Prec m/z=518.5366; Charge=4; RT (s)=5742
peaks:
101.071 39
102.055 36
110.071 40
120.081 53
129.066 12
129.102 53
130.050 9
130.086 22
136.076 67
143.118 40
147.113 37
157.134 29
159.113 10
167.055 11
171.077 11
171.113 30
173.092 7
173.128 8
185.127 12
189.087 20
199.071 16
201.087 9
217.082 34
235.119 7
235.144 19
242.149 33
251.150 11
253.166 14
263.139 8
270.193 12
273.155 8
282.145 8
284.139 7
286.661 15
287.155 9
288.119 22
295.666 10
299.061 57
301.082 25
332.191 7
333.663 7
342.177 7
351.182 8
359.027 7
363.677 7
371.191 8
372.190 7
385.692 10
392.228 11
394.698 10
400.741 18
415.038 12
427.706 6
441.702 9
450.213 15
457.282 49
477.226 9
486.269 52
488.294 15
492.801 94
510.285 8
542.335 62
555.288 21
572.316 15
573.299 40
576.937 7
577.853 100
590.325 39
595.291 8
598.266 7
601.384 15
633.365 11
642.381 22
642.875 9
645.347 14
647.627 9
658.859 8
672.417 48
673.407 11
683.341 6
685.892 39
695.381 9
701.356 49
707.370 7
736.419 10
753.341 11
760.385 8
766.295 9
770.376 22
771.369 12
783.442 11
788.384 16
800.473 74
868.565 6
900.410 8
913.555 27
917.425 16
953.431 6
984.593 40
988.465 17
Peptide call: LRTDSQSEAVAIQAIRNAK [confident]
Modified residues: none
Elemental formula: C86H151N29O30
Calculated monoisotopic mass: 2070.1182 Da
Precursor mass error: -0.4 ppm
Intensity explained: 69%
Bonds covered: 15 of 18
Organism: Homo sapiens
Observed mass: 2070.117 Da
Order taken from the database: L1-R2, T3-D4, N17-A18
Annotated peaks:
Q immonium: 101.071
E immonium: 102.055
y1-H2O: 129.102
y1-NH3: 130.086
AV-CO internal: 143.118
y1: 147.113
AI-CO internal: 157.134
AV internal: 171.113
EA-CO internal: 173.092
AI internal: 185.127
TD-CO internal: 189.087
TD-H2O internal: 199.071
EA internal: 201.087
TD internal: 217.082
IQ internal: 242.149
b2-NH3: 253.166
b2: 270.193
b5^2: 287.155
SEA internal: 288.119
y3: 332.191
b6-H2O^2: 342.177
b6^2: 351.182
EAVA internal: 371.191
b7-H2O^2: 385.692
y7-NH3^2: 392.228
b7^2: 394.698
y7^2: 400.741
b8-H2O^2: 450.213
y8^2: 457.282
b4: 486.269
y4: 488.294
y9^2: 492.801
y10^2: 542.335
b5-H2O: 555.288
b5: 573.299
y11^2: 577.853
y5: 601.384
y12-H2O^2: 633.365
y12^2: 642.381
y6: 672.417
b6-H2O: 683.341
y13^2: 685.892
b6: 701.356
b7-H2O: 770.376
b7-NH3: 771.369
y7-NH3: 783.442
b7: 788.384
y7: 800.473
b8-NH3: 900.410
y8: 913.555
b8: 917.425
y9: 984.593
b9: 988.465

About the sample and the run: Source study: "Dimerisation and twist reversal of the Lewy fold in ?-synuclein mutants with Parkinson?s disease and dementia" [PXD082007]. The sample material stems from Homo sapiens. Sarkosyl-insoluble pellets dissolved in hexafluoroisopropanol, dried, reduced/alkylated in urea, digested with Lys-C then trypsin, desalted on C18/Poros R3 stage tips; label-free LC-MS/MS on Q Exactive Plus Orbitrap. Sample details: material: brain; extract: sarkosyl-insoluble fraction; clinical group: Parkinson's disease; method: label-free LC-MS/MS, Q Exactive Plus. Cleavage enzyme: trypsin. Fragmentation was done with HCD.